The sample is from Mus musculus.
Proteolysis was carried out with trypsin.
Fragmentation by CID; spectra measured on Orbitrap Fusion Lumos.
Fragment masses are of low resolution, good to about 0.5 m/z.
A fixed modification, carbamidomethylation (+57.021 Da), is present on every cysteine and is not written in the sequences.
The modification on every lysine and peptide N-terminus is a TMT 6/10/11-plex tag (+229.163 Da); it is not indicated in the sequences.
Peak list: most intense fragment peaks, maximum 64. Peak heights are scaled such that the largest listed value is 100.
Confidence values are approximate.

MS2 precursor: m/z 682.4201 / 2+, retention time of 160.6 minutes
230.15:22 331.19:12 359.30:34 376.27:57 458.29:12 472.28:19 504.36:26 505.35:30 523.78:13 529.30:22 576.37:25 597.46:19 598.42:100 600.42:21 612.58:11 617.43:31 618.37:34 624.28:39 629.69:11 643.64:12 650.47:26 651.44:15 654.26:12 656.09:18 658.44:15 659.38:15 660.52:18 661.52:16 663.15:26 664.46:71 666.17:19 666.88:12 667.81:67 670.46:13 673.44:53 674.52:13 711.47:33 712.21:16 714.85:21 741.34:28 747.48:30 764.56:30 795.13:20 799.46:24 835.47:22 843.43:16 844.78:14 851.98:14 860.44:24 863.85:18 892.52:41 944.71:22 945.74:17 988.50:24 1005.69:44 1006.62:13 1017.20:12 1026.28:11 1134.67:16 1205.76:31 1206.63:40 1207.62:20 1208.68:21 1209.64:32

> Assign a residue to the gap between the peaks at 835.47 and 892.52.
Observed 57.05, residue mass 57.02, matched to glycine (G).

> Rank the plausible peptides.
ELGAFLQK [high, 99%]

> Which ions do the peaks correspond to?
331.19,a1
359.30,b1
376.27,y1
472.28,b2
504.36,y2
529.30,b3
600.42,b4
617.43,y3
673.44,prec-H2O++
747.48,b5
764.56,y4
835.47,y5
860.44,b6
892.52,y6
988.50,b7
1005.69,y7
1006.62,y7 iso1

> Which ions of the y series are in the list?
y1, y2, y3, y4, y5, y6 and y7.

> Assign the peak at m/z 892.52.
Peak at m/z 892.52, assigned y6: the last 6 residues (GAFLQK), charge 1+.

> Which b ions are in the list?
b1, b2, b3, b4, b5, b6 and b7.